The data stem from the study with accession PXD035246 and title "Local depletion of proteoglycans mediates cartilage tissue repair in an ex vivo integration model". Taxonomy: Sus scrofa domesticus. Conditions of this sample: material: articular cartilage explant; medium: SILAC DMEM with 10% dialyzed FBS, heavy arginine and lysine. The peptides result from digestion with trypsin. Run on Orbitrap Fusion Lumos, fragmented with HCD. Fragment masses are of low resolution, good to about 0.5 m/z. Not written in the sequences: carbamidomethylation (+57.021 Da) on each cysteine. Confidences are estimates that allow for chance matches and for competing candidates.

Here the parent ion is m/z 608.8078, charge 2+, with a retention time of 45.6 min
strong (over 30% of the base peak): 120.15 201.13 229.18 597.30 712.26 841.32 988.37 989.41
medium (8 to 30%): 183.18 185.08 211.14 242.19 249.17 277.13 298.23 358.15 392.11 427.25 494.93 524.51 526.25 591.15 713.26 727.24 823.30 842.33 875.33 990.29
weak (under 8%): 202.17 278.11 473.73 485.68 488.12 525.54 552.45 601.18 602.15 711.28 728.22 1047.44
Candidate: EVFEDAVEIR[Label:13C(6)15N(4)]
Est. probability: 99%
Monoisotopic mass: 1215.6011 Da | Explained intensity: 75% | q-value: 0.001 | Neutral mass: 1215.601 Da
Assignments: y8 (988.37), a2 (201.13), y6 (712.26), immonium F (120.15), y7 (841.32), y8 iso1 (989.41), b2 (229.18), y5 (597.30), y3 (427.25), y6 iso1 (713.26), y4 (526.25), y7 iso1 (842.33), b3-H2O (358.15), y2 (298.23), b2-H2O (211.14), y8²⁺ (494.93), y7-H2O (823.30), y1 (185.08), b4-NH3 (488.12), y8-H2O²⁺ (485.68)